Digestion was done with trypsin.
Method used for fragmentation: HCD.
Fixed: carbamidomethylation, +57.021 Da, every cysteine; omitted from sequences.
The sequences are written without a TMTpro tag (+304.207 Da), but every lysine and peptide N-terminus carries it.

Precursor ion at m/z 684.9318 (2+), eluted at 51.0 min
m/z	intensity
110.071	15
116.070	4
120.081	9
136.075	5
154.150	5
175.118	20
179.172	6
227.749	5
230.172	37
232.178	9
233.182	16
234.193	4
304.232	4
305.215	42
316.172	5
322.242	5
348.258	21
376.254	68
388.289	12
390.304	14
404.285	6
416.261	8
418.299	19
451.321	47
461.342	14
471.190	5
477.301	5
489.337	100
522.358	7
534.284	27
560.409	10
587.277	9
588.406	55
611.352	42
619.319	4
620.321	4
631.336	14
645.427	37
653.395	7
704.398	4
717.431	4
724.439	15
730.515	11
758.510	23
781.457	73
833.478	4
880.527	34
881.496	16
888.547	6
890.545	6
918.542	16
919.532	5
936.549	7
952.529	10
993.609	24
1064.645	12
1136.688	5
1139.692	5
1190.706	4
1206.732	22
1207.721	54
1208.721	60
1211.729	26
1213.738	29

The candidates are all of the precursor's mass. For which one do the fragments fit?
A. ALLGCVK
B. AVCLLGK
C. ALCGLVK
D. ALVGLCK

D, namely ALVGLCK.

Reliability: almost certain
Fragment assignments: tag ion = 305.215 | a(1) = 348.258 | b(1) = 376.254 | y(1) = 451.321 | a(2) = 461.342 | b(2) = 489.337 | a(3) = 560.409 | b(3) = 588.406 | y(2) = 611.352 | b(4) = 645.427 | y(3) = 724.439 | a(5) = 730.515 | b(5) = 758.510 | y(4) = 781.457 | y(5) = 880.527 | a(6) = 890.545 | b(6) = 918.542 | y(6) = 993.609
Further peaks fit a co-eluting peptide: IAPMMAK (2+), giving y(2) = 522.358 | y(3) = 653.395 | b(4) = 717.431 | y(5) = 881.496 | y(6) = 952.529